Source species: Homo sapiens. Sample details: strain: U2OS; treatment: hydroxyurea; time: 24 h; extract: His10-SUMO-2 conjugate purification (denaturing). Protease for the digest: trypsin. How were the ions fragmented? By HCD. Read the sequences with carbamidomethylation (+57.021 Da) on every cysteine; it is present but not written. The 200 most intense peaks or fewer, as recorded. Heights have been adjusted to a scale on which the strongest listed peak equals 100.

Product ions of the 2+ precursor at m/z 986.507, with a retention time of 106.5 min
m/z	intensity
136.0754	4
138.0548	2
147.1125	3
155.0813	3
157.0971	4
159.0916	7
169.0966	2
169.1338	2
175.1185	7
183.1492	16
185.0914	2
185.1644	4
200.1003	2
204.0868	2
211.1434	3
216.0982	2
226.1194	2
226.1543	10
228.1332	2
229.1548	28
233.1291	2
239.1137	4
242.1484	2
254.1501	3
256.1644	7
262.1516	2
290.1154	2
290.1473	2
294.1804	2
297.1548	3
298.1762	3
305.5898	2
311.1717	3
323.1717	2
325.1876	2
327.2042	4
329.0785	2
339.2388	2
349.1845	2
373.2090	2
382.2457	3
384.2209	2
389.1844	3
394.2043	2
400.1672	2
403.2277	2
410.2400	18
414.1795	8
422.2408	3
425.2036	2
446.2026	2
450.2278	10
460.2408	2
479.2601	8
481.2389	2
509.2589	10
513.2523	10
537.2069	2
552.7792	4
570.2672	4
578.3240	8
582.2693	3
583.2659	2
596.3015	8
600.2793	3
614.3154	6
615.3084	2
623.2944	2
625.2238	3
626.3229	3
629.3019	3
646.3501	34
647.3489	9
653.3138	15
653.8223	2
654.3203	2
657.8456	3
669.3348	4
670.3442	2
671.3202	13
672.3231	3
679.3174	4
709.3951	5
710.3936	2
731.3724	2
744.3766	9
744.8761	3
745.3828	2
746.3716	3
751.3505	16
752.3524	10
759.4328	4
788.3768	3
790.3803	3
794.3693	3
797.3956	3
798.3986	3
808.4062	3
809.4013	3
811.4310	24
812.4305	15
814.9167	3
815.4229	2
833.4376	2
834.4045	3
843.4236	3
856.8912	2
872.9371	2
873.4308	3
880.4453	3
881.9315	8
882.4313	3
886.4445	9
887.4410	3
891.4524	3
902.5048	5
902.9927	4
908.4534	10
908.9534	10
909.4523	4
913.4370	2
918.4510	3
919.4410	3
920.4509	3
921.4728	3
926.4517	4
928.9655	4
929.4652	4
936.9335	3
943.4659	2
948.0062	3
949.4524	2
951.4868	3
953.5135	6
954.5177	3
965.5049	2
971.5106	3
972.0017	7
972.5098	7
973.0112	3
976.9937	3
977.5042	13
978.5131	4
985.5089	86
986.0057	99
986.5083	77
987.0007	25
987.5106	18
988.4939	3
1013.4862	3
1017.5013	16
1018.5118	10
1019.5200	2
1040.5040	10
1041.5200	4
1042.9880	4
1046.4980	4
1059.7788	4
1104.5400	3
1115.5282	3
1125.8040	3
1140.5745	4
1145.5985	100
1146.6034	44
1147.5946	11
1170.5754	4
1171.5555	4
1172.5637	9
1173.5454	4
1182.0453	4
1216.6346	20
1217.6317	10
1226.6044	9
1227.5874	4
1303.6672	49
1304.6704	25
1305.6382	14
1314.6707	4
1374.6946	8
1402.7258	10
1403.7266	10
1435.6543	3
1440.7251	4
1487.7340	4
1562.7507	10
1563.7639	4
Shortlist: {"[Carbamyl]-LGPVCVSAPASMLPVTSSR": "99%"}
Mods: carbamylation on the N-terminus
Formula: C83H142N24O27S2
Bond coverage: 14 of 18
Protein match: PR domain zinc finger protein 2 (PRDM2, Q13029)
Location: 714-732
Taxon: Homo sapiens
Fragment annotation: 157.10 -> b1 | 175.12 -> y1 | 254.15 -> internal-GPV | 262.15 -> y2 | 290.12 -> internal-ASM | 298.18 -> internal-PVT | 311.17 -> b3 | 349.18 -> y3 | 382.25 -> a4 | 410.24 -> b4 | 414.18 -> internal-GPVC | 446.20 -> internal-VCVS | 450.23 -> y4 | 570.27 -> b5 | 646.35 -> y6 | 647.35 -> y6 isotope | 669.33 -> b6 | 670.34 -> b6 isotope | 759.43 -> y7 | 908.45 -> y18 2+ | 908.95 -> y18 2+ isotope | 909.45 -> y18 2+ 2nd isotope | 977.50 -> y9 | 978.51 -> y9 isotope | 1145.60 -> y11 | 1146.60 -> y11 isotope | 1216.63 -> y12 | 1217.63 -> y12 isotope | 1303.67 -> y13 | 1304.67 -> y13 isotope | 1402.73 -> y14 | 1403.73 -> y14 isotope | 1562.75 -> y15 | 1563.76 -> y15 isotope